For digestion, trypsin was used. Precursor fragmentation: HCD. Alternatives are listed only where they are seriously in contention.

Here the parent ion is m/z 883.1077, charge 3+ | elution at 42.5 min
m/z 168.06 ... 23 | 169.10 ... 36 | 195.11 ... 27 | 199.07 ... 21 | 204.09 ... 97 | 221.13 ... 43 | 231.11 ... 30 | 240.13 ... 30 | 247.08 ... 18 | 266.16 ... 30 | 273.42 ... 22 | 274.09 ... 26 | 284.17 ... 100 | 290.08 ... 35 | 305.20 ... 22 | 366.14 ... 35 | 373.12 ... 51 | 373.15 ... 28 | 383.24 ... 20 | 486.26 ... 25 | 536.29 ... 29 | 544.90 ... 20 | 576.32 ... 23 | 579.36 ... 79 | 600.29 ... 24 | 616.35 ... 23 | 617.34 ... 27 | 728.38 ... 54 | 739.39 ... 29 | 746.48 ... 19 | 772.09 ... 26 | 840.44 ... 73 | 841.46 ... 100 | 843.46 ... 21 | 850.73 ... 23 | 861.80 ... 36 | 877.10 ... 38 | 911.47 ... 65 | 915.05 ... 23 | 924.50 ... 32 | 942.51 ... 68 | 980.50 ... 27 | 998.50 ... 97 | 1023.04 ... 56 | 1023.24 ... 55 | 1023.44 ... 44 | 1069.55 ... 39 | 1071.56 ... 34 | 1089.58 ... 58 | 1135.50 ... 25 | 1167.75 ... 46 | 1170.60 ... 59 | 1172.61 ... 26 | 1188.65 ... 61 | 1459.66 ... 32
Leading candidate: KIEDELITFVC(cam)ETASATC(cam)PVVHK, 99%
PTMs: carbamidomethylation on C11 and carbamidomethylation on C18 | Order taken from the database: K1-D4, E5-L6, C11-E12, P19-V20, H22-K23
Peak labels:
841.46 → b7
284.17 → y2
998.50 → y9
579.36 → y5
840.44 → y7
942.51 → b8
911.47 → y8
1188.65 → b10
1170.60 → y11
1089.58 → b9
728.38 → b6
1069.55 → y10
877.10 → p-H2O^3
290.08 → internal C(cam)E
1071.56 → b9-H2O
924.50 → b8-H2O
1459.66 → y13
266.16 → y2-H2O
536.29 → b9-H2O^2
739.39 → y6
980.50 → y9-H2O
486.26 → b4
383.24 → y3